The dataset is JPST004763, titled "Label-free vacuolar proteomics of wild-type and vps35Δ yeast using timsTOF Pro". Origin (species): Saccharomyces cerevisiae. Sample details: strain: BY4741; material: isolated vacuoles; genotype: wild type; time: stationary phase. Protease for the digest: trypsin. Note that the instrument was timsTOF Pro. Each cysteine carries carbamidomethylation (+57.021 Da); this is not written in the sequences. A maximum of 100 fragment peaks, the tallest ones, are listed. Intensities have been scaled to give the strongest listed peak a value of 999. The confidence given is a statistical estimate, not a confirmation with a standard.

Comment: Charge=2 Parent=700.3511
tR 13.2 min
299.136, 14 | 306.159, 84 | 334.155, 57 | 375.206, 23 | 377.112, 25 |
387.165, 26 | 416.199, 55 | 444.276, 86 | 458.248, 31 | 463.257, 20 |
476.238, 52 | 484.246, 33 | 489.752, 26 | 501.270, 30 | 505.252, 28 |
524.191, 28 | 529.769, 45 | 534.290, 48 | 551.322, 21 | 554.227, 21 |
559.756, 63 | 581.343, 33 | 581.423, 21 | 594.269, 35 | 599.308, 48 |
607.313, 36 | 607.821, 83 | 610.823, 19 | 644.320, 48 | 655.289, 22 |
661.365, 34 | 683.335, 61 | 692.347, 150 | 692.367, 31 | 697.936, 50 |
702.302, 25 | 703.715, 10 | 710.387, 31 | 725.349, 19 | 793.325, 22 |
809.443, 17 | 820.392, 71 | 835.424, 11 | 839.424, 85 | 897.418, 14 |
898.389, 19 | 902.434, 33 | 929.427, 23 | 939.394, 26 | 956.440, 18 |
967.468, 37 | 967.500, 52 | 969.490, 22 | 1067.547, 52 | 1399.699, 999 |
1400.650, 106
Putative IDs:
#1 WFVQEEHPVTK | 99%
Chemical formula: C66H94N16O18 | Backbone bonds with an ion: 7 of 10 | From protein: Oxysterol-binding protein homolog 1 (SWH1, P35845) | Position in protein: 1152-1162 | Order taken from the database: P8-K11
Peak identities:
444.276: y(4)+
581.343: y(5)+ +H
710.387: y(6)+ +E
839.424: y(7)+ +E
967.500: y(8)+ +Q
484.246: y(8)++
607.313: y(10)++ +FV
334.155: b(2)+ +WF
956.440: b(7)+
692.367: y(6)-H2O+
939.394: b(7)-NH3+
306.159: a(2)+
1399.699: precursor+